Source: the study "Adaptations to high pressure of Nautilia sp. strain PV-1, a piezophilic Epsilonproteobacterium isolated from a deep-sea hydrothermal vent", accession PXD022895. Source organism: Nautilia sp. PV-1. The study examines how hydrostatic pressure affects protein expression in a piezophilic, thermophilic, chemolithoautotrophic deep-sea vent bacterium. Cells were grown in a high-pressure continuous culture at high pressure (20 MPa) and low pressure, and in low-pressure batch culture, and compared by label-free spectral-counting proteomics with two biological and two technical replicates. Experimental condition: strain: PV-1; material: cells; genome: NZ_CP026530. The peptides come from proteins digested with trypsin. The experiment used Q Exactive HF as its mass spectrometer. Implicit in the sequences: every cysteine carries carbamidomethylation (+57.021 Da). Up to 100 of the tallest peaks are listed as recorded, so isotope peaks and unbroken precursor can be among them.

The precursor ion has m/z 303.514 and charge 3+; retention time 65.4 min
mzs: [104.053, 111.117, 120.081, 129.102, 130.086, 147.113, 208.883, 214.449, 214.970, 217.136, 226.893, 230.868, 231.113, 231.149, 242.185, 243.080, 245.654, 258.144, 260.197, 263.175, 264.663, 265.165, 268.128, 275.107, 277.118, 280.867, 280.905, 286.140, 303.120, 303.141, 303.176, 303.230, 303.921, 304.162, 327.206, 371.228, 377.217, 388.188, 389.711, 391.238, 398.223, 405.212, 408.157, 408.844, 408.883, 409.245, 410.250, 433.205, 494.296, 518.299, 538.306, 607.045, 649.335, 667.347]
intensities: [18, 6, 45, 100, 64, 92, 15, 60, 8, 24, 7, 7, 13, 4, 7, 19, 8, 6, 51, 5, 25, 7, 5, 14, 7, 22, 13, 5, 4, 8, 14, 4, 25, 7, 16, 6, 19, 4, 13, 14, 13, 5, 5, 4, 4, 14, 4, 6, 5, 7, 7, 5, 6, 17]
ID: LKEFMIK
Match confidence: 99%
Lower-ranked matches: none close
Modified residues: none
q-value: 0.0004
Ions assigned: 129.102 (y1-18) | 147.113 (y1) | 130.086 (y1-17) | 260.197 (y2) | 120.081 (F immonium) | 104.053 (M immonium) | 667.347 (y5) | 391.238 (y3) | 389.711 (y6-17^2) | 398.223 (y6^2) | 538.306 (y4) | 242.185 (b2) | 277.118 (EF internal) | 518.299 (b4) | 649.335 (b5) | 258.144 (KE internal) | 371.228 (b3) | 408.157 (EFM internal) | 405.212 (KEF internal)